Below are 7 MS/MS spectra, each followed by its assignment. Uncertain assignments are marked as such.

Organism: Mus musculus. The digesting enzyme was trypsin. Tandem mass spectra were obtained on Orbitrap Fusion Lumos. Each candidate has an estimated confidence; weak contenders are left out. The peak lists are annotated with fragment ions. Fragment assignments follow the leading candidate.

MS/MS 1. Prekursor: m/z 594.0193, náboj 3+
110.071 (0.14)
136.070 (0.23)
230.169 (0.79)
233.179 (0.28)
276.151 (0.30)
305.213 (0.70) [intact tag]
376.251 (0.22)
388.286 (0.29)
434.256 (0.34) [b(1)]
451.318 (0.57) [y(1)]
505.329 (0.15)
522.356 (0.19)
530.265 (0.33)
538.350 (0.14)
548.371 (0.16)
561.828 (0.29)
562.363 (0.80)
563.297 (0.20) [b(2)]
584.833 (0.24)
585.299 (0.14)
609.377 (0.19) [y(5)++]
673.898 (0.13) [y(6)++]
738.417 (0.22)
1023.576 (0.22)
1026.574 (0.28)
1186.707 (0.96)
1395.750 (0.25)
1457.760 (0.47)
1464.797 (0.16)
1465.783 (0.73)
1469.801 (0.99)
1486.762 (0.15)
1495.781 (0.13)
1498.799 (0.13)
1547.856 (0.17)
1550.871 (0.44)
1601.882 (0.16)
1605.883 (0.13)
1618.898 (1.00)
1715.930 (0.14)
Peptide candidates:
1. [TMTpro]-EEGSW[Trp->Kynurenin]K[TMTpro]K[TMTpro]: 40%

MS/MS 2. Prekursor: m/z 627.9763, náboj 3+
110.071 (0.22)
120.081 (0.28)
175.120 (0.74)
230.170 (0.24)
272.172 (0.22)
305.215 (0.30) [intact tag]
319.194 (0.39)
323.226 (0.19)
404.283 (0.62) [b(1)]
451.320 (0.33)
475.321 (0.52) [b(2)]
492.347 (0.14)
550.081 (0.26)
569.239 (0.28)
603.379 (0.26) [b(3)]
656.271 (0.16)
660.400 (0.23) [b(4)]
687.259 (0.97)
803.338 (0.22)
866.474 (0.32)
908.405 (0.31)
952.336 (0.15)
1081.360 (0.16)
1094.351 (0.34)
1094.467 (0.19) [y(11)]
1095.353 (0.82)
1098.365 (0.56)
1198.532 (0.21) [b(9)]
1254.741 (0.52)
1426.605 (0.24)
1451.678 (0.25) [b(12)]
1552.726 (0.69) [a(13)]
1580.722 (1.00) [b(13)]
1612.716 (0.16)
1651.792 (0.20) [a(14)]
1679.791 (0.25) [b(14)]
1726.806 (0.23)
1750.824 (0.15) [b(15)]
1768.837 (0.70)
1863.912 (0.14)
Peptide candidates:
1. [TMTpro]-VAQGQGEGEVGPEVAL + a calcium ion in place of two protons (+37.947 Da) (site open): 90%

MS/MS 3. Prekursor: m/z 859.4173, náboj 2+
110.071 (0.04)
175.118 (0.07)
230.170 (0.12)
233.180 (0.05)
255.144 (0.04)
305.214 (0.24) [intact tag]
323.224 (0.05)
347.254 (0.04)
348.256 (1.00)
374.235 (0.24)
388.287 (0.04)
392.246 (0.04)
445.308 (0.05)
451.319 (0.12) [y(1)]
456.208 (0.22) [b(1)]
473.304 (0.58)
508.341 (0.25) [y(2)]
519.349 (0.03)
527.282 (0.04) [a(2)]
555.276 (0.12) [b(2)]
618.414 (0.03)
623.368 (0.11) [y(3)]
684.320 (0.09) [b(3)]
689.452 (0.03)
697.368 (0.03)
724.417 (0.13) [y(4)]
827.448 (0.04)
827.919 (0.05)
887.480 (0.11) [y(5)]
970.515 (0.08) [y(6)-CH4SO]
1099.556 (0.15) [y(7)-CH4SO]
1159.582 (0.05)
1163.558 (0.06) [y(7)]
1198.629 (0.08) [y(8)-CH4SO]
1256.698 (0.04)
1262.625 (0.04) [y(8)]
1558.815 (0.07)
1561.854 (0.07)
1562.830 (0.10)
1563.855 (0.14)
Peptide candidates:
1. [+304.2071]-C[+47.9847]VEM[+15.9949]YTDGK[+304.2071]: 40%

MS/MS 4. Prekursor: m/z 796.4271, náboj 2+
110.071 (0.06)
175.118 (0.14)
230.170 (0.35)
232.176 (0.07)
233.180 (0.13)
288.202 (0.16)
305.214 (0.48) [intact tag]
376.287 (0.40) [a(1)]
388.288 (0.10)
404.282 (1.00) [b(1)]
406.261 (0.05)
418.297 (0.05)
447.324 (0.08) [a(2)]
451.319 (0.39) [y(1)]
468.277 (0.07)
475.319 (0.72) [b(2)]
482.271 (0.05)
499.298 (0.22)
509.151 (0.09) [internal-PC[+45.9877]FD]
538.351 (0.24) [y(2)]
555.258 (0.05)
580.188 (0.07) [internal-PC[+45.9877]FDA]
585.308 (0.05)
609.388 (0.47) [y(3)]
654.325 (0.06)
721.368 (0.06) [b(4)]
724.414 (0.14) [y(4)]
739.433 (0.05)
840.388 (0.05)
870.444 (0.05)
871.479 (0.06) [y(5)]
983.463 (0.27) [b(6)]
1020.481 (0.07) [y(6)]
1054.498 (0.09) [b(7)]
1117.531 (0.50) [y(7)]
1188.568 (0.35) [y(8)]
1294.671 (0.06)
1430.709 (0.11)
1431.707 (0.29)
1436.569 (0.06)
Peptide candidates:
1. [+304.2071]-VAPC[+45.9877]FDASK[+304.2071]: 90%

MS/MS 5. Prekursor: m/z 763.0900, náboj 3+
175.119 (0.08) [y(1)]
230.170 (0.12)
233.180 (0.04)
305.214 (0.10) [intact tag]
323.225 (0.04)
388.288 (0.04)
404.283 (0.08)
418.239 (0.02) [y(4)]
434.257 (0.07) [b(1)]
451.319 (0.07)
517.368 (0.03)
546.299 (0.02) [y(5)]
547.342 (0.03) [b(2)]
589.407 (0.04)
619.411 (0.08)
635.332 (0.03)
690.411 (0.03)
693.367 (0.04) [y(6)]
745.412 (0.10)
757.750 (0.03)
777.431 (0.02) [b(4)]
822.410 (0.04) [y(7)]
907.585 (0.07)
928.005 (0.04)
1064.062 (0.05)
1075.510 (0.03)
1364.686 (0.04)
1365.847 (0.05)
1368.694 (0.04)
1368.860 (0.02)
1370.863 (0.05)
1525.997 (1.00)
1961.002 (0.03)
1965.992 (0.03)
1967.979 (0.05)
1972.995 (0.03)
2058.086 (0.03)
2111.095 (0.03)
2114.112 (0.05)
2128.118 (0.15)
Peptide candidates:
1. [TMTpro]-ELTEQQK[TMTpro]EFQATAR: 90%
Modified residues: a TMTpro tag on the N-terminus and a TMTpro tag on K7; Calculated mass: 2286.2465 Da; Mass error: +0.7 ppm; Backbone bonds with an ion: 8 of 13; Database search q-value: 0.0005; Termini: one end was not made by the enzyme

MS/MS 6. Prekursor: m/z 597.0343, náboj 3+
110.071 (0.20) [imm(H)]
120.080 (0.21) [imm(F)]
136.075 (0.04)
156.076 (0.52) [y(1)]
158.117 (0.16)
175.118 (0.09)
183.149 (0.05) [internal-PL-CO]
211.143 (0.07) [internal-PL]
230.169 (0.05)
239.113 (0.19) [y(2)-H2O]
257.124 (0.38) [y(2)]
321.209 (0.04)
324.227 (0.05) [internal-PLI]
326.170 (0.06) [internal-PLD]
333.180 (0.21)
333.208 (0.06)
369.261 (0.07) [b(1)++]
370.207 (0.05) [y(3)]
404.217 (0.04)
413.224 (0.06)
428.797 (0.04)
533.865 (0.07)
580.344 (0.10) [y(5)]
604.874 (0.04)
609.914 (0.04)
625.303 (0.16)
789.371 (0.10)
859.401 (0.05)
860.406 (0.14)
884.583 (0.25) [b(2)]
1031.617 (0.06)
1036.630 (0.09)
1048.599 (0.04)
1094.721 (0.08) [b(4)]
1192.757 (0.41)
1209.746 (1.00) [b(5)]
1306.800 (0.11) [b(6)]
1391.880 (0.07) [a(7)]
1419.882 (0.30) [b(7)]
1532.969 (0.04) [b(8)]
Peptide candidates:
1. [TMTpro]-K[TMTpro]FPLDPLITH: 99%
Modified residues: a TMTpro tag on the N-terminus and a TMTpro tag on K1; Calculated mass: 1788.0795 Da; Mass error: +0.9 ppm; Backbone bonds with an ion: 8 of 9; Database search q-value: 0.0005; Termini: one end was not made by the enzyme

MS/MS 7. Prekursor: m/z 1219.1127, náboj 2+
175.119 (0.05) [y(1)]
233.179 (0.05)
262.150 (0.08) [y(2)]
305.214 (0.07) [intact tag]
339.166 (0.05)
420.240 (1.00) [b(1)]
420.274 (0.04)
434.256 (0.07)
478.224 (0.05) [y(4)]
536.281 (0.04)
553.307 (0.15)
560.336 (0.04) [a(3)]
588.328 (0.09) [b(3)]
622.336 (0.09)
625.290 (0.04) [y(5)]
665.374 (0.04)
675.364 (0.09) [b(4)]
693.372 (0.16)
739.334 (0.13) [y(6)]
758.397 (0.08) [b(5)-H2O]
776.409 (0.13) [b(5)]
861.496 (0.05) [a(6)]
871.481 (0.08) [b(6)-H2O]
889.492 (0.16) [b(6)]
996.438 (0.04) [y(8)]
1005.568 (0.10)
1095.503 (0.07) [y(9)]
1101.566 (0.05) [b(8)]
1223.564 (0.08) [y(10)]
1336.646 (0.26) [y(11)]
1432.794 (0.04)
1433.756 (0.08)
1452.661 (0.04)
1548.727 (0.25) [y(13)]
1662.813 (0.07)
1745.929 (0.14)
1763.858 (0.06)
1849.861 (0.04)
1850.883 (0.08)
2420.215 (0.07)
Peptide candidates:
1. [TMTpro]-DPASTLPDIQVQENFSESR: 99%
Modified residues: a TMTpro tag on the N-terminus; Calculated mass: 2436.2093 Da; Mass error: +0.6 ppm; Backbone bonds with an ion: 14 of 18; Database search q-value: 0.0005; Termini: one end was not made by the enzyme